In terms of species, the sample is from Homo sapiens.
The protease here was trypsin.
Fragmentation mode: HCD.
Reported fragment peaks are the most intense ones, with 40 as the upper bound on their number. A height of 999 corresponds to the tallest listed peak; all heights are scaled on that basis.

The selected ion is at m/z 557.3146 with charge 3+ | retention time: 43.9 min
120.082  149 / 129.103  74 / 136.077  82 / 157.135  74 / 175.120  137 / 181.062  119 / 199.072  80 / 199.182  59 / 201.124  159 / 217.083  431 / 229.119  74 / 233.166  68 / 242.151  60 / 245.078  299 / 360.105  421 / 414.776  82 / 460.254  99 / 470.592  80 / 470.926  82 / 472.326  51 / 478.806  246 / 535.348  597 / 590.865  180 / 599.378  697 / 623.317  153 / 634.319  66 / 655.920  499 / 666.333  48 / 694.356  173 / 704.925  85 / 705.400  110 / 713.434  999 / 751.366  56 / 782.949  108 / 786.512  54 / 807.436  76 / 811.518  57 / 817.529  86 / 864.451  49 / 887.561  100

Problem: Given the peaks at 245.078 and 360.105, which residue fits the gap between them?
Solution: Here the gap is 115.027, a match for aspartate (D) with its residue mass of 115.027.

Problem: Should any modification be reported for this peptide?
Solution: No reportable modification.

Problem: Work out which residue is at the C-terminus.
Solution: Arginine, written R.

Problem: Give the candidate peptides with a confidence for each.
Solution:
#1 DEDLQLQLALRLSR (99%)

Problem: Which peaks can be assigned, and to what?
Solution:
713.434  y12²⁺
599.378  y10²⁺
535.348  y9²⁺
655.920  y11²⁺
217.083  a2
360.105  b3
245.078  b2
478.806  y8²⁺
590.865  y10-NH3²⁺
201.124  LS internal
175.120  y1
704.925  y12-NH3²⁺
414.776  y7²⁺
229.119  DL internal
242.151  LQ internal
811.518  y7-NH3

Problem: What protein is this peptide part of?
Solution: Epsin-3 (EPN3, Q9H201), residues 236 to 249.

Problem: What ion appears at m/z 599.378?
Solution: The ion y10²⁺ accounts for m/z 599.378: the last 10 residues (QLQLALRLSR), charge 2+.